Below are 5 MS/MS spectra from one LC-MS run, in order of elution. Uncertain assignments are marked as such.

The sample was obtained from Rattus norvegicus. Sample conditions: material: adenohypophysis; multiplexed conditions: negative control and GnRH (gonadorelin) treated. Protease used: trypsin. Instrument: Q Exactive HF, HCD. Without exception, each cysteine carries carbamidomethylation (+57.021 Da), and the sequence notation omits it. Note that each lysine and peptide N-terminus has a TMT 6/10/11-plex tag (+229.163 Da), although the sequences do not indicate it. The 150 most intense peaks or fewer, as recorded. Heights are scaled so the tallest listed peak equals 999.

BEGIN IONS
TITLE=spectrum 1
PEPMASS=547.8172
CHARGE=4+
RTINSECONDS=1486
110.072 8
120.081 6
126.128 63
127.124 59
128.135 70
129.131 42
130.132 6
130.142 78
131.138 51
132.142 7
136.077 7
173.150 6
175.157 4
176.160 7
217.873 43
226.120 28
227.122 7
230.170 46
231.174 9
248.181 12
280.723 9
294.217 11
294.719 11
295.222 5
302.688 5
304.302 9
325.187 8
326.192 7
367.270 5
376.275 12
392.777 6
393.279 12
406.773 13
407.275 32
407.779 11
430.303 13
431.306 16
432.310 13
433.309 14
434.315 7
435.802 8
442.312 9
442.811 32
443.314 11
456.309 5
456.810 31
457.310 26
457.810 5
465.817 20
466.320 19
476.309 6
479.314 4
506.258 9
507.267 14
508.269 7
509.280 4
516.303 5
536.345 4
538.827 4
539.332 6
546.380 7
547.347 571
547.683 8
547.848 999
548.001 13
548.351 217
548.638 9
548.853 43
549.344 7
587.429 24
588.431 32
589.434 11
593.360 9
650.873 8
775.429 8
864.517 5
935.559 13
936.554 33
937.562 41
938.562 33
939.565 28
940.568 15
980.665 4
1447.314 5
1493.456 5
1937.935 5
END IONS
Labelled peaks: y1 +K 376.275; y2 2+ +K 367.270; y3 2+ +H 435.802; y4 2+ +S 479.314; y5 2+ +N 536.345; y6 2+ +N 593.360; y7 2+ +D 650.873; b2 +VF 476.309; b5 +QGN 775.429; imm H 110.072; imm F 120.081; tag ion 230.170; reporter ion 126.128; reporter ion 127.124; reporter ion 128.135; reporter ion 129.131; reporter ion 130.132; reporter ion 130.142; reporter ion 131.138; reporter ion 13C 132.142; tag ion 13C 231.174
Peptide call: VFQGNLDNNSHKK
Confidence in the match: high, 90%
Calculated mass: 2187.2369 Da
Error: +1.3 ppm
Matched intensity: 16%
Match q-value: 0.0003

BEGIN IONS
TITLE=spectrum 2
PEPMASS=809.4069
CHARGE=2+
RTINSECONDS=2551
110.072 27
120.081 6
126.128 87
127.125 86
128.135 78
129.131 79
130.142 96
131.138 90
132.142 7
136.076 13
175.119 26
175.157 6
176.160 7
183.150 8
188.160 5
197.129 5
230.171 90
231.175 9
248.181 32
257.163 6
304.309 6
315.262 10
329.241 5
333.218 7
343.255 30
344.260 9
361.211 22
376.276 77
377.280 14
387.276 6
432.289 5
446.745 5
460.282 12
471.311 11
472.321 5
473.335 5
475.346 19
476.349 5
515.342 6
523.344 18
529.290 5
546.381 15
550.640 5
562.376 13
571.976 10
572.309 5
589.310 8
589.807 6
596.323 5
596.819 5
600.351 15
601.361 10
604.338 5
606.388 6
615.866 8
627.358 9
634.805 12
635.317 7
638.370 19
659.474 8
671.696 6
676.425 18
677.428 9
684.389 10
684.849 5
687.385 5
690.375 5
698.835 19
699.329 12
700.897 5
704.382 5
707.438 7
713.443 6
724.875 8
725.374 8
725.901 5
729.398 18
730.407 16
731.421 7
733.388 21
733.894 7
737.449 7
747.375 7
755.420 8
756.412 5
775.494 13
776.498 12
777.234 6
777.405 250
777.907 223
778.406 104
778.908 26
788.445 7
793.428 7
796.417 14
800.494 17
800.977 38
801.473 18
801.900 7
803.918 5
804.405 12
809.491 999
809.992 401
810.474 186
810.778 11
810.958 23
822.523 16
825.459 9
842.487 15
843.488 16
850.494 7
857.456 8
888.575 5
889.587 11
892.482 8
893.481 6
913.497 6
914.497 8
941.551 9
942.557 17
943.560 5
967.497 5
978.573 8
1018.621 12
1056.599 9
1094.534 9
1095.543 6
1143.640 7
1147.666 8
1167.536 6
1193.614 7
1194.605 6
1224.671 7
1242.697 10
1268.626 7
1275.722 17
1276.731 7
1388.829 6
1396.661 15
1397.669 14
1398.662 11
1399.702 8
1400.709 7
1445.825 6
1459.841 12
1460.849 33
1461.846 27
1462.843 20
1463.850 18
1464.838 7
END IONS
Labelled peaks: y1 +R 175.119; y3 +LV 387.276; y6 +MGE 704.382; b1 +M 361.211; b2 +V 460.282; b4 +SG 604.338; y2-NH3 257.163; y10-CH4SO 1094.534; b3-H2O 529.290; b9-CH4SO 1167.536; a1 333.218; a2 432.289; parent-CH4SO 2+ 777.405; imm Y 136.076; tag ion 230.171; reporter ion 126.128; reporter ion 127.125; reporter ion 128.135; reporter ion 129.131; reporter ion 130.142; reporter ion 131.138; reporter ion 13C 132.142; tag ion 13C 231.175; parent-CH4SO 2+ 13C 777.907; parent-CH4SO 2+ 13C2 778.406; parent-CH4SO 2+ 13C3 778.908; y10-CH4SO 13C 1095.543
Peptide call: MVSGM[+15.9949]YMGELVR
Confidence in the match: low, 50%
Other contenders: MVSGMYM[+15.9949]GELVR - low, 40%
Probably mixed in: LQEEIVNSVK (2+), giving y1 376.276; b2 471.311; y2 475.346; y3 562.376; b3 600.351; b4 729.398; b5 842.487; y6 888.575; b6 941.551

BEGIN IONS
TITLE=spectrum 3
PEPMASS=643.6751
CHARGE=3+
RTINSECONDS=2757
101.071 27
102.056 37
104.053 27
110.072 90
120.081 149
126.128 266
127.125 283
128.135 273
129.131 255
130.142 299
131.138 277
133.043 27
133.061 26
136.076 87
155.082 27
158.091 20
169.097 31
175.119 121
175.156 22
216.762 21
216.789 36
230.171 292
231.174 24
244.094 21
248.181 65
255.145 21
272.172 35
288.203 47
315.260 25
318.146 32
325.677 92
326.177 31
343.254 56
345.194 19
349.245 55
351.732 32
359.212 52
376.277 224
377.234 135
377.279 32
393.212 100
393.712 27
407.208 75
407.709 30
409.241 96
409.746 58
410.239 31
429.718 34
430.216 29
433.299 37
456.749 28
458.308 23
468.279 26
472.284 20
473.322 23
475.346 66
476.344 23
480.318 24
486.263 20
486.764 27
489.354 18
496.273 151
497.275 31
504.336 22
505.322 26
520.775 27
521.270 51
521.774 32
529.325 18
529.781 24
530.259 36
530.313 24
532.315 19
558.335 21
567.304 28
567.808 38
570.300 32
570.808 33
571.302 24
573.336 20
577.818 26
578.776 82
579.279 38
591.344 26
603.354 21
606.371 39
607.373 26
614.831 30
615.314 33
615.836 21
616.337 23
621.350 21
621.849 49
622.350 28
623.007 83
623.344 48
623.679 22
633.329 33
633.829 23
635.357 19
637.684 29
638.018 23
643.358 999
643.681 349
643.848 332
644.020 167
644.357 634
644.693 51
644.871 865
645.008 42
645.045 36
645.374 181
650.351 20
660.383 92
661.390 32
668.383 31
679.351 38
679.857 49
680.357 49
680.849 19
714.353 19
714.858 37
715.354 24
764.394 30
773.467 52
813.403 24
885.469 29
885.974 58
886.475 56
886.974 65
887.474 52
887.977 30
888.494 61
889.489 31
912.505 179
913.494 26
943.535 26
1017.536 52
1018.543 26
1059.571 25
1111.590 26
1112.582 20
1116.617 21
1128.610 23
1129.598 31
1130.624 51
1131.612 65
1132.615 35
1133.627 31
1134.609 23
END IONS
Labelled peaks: y1 +R 175.119; y2 +P 272.172; y5 +AFI 603.354; y6 +G 660.383; y7 +L 773.467; y8 +D 888.494; y9 +E 1017.536; y10 +V 1116.617; b1 +E 359.212; b2 +H 496.273; b4 +PG 650.351; b4 2+ 325.677; b5 +Y 813.403; b5 2+ 407.208; b6 2+ +V 456.749; b7 2+ +E 521.270; b8 2+ +D 578.776; y1-NH3 158.091; y2-NH3 255.145; a2 468.279; a4 622.350; internal-PGY 318.146; imm E 102.056; imm H 110.072; imm F 120.081; imm Y 136.076; tag ion 230.171; reporter ion 126.128; reporter ion 127.125; reporter ion 128.135; reporter ion 129.131; reporter ion 130.142; reporter ion 131.138; tag ion 13C 231.174; b4 2+ 13C 326.177; b5 2+ 13C 407.709; b2 13C 497.275; b7 2+ 13C 521.774; b8 2+ 13C 579.279; y6 13C 661.390; y9 13C 1018.543
Peptide call: EHPGYVEDLGAFIPR
Confidence in the match: very high, 99%
Calculated mass: 1927.9995 Da
Error: +2.1 ppm
Matched intensity: 33%
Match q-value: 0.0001

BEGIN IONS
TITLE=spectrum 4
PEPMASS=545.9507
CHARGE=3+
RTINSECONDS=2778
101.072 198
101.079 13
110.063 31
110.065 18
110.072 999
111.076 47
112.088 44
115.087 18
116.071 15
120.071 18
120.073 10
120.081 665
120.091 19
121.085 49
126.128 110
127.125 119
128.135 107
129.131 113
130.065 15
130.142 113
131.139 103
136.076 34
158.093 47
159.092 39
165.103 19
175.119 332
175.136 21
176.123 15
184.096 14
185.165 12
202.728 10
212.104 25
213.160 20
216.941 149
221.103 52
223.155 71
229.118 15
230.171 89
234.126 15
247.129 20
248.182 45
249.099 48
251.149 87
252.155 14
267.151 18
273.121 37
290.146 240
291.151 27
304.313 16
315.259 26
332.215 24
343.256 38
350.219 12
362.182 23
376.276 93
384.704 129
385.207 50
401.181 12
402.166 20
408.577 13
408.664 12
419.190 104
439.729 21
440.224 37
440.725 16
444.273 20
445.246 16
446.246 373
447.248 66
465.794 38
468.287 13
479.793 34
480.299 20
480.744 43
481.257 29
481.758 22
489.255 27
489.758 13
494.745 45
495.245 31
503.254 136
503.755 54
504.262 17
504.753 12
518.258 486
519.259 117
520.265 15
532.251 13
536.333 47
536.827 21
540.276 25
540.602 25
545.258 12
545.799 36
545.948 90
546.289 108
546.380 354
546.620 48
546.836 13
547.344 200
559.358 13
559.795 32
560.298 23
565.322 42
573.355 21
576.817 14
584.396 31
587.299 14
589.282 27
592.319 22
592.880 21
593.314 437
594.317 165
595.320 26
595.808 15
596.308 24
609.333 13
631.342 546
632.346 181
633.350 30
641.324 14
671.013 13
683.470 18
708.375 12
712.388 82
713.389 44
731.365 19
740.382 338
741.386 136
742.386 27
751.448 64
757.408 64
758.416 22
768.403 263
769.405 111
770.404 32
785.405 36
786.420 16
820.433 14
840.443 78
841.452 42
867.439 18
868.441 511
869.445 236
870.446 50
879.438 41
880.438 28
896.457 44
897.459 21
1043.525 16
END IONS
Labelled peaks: y1 +R 175.119; y2 +D 290.146; y3 +E 419.190; y4 +V 518.258; y5 +L 631.342; y6 +H 768.403; y6 2+ 384.704; y7 +Q 896.457; y8 +F 1043.525; y9 2+ +F 595.808; b2 +TD 446.246; b3 +F 593.314; b4 +F 740.382; b5 +Q 868.441; b6 2+ +H 503.254; b7 2+ +L 559.795; b8 2+ +V 609.333; b10 2+ +ED 731.365; y1-NH3 158.093; y2-NH3 273.121; y3-H2O 401.181; y3-NH3 402.166; y7-NH3 879.438; y7-H2O 2+ 439.729; y7-NH3 2+ 440.224; b6-NH3 2+ 494.745; a3 565.322; a4 712.388; a5 840.443; parent-NH3 3+ 540.276; parent 3+ 545.948; internal-LV-CO 185.165; internal-LV 213.160; internal-HL-CO 223.155; internal-VE 229.118; internal-HL 251.149; internal-HLV 350.219; imm Q 101.072; imm H 110.072; imm R-NH3 112.088; imm F 120.081; tag ion 230.171; reporter ion 126.128; reporter ion 127.125; reporter ion 128.135; reporter ion 129.131; reporter ion 130.142; reporter ion 131.139; imm H 13C 111.076; imm F 13C 121.085; y1 13C 176.123; internal-HL 13C 252.155; y2 13C 291.151; y6 2+ 13C 385.207; y7-NH3 2+ 13C 440.725; b2 13C 447.248; b6-NH3 2+ 13C 495.245; b6 2+ 13C 503.755; y4 13C 519.259; y4 13C2 520.265; b7 2+ 13C 560.298; b3 13C 594.317; b3 13C2 595.320; y5 13C 632.346; y5 13C2 633.350; a4 13C 713.389; b4 13C 741.386; b4 13C2 742.386; y6 13C 769.405; y6 13C2 770.404; a5 13C 841.452; b5 13C 869.445; b5 13C2 870.446; y7-NH3 13C 880.438; y7 13C 897.459
Peptide call: TDFFQHLVEDR
Confidence in the match: very high, 99%
Calculated mass: 1634.8256 Da
Error: +2.9 ppm
Matched intensity: 78%
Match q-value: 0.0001

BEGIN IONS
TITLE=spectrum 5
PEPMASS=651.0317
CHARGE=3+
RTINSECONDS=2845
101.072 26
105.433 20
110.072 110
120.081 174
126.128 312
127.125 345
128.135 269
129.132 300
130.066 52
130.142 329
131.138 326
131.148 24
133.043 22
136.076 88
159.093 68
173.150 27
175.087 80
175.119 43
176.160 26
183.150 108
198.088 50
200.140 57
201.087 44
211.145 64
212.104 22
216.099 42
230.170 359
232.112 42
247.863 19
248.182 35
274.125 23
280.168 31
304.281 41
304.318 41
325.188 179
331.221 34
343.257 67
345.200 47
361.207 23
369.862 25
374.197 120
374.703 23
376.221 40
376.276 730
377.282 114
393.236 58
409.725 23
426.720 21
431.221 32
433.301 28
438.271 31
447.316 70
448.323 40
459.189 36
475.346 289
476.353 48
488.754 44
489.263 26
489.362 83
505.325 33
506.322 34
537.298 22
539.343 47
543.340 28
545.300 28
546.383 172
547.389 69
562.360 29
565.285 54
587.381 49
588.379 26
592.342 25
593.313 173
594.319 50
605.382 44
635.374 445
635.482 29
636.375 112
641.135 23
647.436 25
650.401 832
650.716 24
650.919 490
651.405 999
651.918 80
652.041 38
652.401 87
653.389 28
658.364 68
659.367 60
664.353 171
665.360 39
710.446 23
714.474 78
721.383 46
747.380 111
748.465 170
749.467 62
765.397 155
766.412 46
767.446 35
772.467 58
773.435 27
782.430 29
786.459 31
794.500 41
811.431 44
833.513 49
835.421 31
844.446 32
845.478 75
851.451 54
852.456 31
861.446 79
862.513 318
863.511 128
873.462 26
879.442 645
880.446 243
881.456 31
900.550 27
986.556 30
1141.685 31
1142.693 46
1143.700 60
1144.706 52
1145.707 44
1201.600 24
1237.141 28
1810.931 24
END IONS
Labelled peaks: y1 +K 376.276; y2 +V 475.346; y3 +C 635.374; y4 +L 748.465; y5 +N 862.513; b1 +T 331.221; b3 +FD 593.313; b4 +A 664.353; b5 +T 765.397; b6 +N 879.442; y5-NH3 845.478; b5-H2O 747.380; b6-H2O 861.446; a6 851.451; internal-PL-CO 183.150; internal-TN-H2O 198.088; internal-PL 211.145; internal-NP 212.104; internal-TN 216.099; internal-LC 274.125; internal-NPL 325.188; internal-PLNL 438.271; imm F 120.081; imm C(cam) 133.043; tag ion 230.170; reporter ion 126.128; reporter ion 127.125; reporter ion 128.135; reporter ion 129.132; reporter ion 130.142; reporter ion 131.138; reporter ion 131.148; y1 13C 377.282; y2 13C 476.353; b3 13C 594.319; y3 13C 636.375; b4 13C 665.360; y4 13C 749.467; a6 13C 852.456; y5 13C 863.511; b6 13C 880.446; b6 13C2 881.456
Peptide call: TFDATNPLNLCVK
Confidence in the match: very high, 99%
Calculated mass: 1950.0650 Da
Error: +4.2 ppm
Matched intensity: 55%
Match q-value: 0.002